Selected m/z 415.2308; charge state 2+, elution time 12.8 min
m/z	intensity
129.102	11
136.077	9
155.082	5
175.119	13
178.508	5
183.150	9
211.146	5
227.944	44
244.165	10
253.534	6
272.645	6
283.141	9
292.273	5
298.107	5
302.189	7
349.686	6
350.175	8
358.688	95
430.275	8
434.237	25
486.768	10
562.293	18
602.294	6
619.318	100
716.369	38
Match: LPGQSATR, 0.99
Mods: none
Monoisotopic mass: 828.4454 Da
Precursor error: +2.0 ppm
Intensity explained: 74%
Backbone bonds with an ion: 5 of 7
Protein match: Serine--tRNA ligase, mitochondrial (Sars2, Q9JJL8)
Residues: 511-518
Species: Mus musculus
Neutral mass: 828.447 Da
Identified fragments:
ion	m/z
y1 +R	175.119
y4 +SAT	434.237
y5 +Q	562.293
y6 +G	619.318
y7 +P	716.369
y7++	358.688
b2 +LP	211.146
y5-H2O++	272.645
y6-NH3	602.294
y7-H2O++	349.686
y7-NH3++	350.175
a2	183.150
internal-PG	155.082
internal-PGQ	283.141

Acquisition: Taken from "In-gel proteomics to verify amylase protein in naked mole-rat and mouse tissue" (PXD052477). Organisms in this study: Mus musculus and Heterocephalus glaber. Digestion protease: trypsin. Instrument = Orbitrap Exploris 480; fragmentation = HCD.